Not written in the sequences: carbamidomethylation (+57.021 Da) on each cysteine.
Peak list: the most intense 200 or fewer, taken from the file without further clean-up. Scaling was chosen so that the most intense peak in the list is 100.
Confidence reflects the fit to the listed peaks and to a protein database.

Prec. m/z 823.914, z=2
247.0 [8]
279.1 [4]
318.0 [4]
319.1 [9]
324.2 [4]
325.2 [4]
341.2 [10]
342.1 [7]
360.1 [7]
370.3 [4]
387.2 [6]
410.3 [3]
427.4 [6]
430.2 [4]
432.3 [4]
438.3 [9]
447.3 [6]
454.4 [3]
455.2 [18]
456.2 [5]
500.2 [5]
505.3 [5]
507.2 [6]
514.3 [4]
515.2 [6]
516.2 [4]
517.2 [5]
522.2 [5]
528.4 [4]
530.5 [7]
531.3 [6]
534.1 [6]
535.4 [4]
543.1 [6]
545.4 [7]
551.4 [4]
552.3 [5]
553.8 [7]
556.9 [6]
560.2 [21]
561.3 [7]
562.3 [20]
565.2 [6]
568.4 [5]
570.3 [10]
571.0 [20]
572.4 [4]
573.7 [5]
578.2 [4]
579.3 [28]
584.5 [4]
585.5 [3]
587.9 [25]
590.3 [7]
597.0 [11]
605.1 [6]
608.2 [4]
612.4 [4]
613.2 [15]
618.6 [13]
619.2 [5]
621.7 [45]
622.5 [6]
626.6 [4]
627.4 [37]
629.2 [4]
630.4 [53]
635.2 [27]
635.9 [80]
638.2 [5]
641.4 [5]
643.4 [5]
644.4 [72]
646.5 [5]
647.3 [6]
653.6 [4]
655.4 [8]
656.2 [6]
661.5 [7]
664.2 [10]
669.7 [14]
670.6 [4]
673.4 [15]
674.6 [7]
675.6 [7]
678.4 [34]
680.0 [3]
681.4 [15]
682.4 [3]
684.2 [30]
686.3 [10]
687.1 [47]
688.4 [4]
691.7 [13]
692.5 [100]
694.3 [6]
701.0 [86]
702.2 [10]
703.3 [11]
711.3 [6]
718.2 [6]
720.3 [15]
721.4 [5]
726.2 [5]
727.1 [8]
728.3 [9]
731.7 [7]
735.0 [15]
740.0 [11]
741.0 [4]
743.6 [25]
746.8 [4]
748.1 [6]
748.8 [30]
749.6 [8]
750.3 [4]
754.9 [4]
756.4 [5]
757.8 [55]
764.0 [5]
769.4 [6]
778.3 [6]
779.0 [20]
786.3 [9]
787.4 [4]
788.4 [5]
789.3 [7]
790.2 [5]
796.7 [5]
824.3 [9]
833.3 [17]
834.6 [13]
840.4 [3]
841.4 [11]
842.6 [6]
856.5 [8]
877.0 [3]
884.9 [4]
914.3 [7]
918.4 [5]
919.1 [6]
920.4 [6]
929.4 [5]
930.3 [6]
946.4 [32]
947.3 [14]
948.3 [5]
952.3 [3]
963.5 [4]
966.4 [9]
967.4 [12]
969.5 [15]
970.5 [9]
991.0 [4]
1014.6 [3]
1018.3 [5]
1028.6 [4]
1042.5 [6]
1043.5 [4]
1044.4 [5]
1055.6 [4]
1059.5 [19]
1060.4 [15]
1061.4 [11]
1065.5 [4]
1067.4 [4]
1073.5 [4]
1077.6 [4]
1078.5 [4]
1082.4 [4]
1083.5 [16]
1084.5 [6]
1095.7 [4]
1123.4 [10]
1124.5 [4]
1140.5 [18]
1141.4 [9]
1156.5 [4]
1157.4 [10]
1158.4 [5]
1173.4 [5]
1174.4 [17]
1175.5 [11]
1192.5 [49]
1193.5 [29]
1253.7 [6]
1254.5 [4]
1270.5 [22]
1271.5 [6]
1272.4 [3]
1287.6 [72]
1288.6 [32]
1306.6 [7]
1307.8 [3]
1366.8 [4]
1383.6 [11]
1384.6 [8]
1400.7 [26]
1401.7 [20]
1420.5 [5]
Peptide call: ILNNPECKNGFILD (firm)
Modifications: only the fixed ones
Chemical formula: C72H115N19O23S
Monoisotopic mass: 1645.8134 Da
Explained intensity: 30%
Bond coverage: 10 of 13
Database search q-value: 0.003
From protein: Adenylate kinase (adk1, P33075)
Species: Schizosaccharomyces pombe
Precursor neutral mass: 1645.813 Da
Cleavage: one end was not made by the enzyme
Stretches of unproven order: I1-N3, L13-D14
Peaks accounted for: 324.2 -> b3-NH3 | 341.2 -> b3 | 360.1 -> y3 | 438.3 -> b4-NH3 | 455.2 -> b4 | 456.2 -> b4 M+1 | 507.2 -> y4 | 552.3 -> b5 | 597.0 -> y10²⁺ | 644.4 -> b11²⁺ | 664.2 -> b6-NH3 | 678.4 -> y6 | 681.4 -> b6 | 682.4 -> b6 M+1 | 701.0 -> b12²⁺ | 841.4 -> b7 | 842.6 -> b7 M+1 | 966.4 -> y8 | 969.5 -> b8 | 970.5 -> b8 M+1 | 1065.5 -> b9-H2O | 1083.5 -> b9 | 1084.5 -> b9 M+1 | 1140.5 -> b10 | 1141.4 -> b10 M+1 | 1192.5 -> y10 | 1193.5 -> y10 M+1 | 1270.5 -> b11-NH3 | 1271.5 -> b11-NH3 M+1 | 1287.6 -> b11 | 1288.6 -> b11 M+1 | 1306.6 -> y11 | 1307.8 -> y11 M+1 | 1383.6 -> b12-NH3 | 1384.6 -> b12-NH3 M+1 | 1400.7 -> b12 | 1401.7 -> b12 M+1

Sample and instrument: Derived from Schizosaccharomyces pombe OY26. Conditions of this sample: strain: oy26; material: whole cell lysate; extract: in-gel digest with GluC. The digest was prepared with Glu-C. Instrument: LTQ Orbitrap Elite; fragmentation: CID. Low-resolution MS/MS; allow 0.5 m/z on fragment masses.